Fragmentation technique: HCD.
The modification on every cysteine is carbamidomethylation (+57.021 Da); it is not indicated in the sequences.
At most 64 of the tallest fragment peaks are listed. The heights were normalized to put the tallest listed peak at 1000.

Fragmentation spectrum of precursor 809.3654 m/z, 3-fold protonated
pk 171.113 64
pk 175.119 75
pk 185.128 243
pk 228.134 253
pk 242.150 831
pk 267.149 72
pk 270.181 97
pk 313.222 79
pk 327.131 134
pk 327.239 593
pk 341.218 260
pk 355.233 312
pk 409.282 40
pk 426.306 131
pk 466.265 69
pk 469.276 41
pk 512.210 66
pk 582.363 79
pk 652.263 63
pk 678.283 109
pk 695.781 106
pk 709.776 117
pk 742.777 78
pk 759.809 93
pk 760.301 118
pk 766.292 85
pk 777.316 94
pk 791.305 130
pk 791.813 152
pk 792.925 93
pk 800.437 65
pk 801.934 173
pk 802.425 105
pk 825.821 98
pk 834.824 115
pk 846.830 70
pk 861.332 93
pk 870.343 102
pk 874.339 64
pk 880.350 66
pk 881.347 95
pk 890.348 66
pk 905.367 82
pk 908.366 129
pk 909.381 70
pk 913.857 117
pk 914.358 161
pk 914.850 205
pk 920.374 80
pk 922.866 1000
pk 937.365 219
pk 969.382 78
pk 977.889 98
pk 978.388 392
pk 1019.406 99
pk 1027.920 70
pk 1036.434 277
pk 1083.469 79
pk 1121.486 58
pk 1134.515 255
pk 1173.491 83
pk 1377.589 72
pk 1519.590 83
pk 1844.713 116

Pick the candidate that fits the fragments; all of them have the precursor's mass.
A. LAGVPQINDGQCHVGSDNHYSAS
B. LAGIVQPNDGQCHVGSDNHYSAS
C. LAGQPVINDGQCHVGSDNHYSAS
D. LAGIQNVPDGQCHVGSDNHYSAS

Best fit: B
b and y ions matched: 11 for A, 14 for B, 10 for C and 10 for D.

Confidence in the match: firm
Marked peaks:
- y17²⁺, 922.866
- b3, 242.150
- a4, 327.239
- y18-NH3²⁺, 978.388
- b4, 355.233
- y10, 1036.434
- internal IVQ, 341.218
- internal VQ, 228.134
- b2, 185.128
- y9, 937.365
- y17-NH3²⁺, 914.358
- internal PND, 327.131
- y17-H2O²⁺, 913.857
- y17, 1844.713
- y6, 678.283
- y10-NH3, 1019.406
- y18-H2O²⁺, 977.889
- internal GIV, 270.181
- y14²⁺, 759.809
- y11, 1173.491
- b6, 582.363
- y19-NH3²⁺, 1027.920
- internal PNDGQ, 512.210
- y8, 880.350
- y16²⁺, 874.339
- internal GI, 171.113
- y21²⁺, 1121.486